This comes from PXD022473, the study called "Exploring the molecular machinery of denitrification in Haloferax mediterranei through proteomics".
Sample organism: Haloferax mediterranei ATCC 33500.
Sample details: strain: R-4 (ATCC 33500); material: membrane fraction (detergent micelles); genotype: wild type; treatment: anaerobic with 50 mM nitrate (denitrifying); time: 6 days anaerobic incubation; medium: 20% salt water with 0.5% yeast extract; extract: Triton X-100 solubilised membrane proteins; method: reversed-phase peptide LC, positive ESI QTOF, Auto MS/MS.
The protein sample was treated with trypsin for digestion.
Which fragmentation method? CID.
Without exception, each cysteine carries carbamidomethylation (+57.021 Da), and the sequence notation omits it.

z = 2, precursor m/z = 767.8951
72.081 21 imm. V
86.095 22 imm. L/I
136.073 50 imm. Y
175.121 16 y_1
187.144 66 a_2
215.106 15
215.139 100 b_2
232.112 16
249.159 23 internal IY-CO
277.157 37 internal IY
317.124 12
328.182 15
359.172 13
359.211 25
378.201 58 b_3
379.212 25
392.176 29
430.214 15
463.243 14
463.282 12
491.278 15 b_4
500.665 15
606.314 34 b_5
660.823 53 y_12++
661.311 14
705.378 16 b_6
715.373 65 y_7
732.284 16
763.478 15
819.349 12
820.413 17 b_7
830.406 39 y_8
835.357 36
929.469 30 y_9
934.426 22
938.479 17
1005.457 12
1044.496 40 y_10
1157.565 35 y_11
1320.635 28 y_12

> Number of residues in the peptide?
Residues: 14.

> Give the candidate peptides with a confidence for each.
TIYLDVDPETAAAR
Chance of being right: 0.99
Likely co-fragmented peptide: LVCGVAVGPFDDER/2 at m/z 767.38, with b_4 430.21, y_7 835.36, y_8 934.43, y_9 1005.46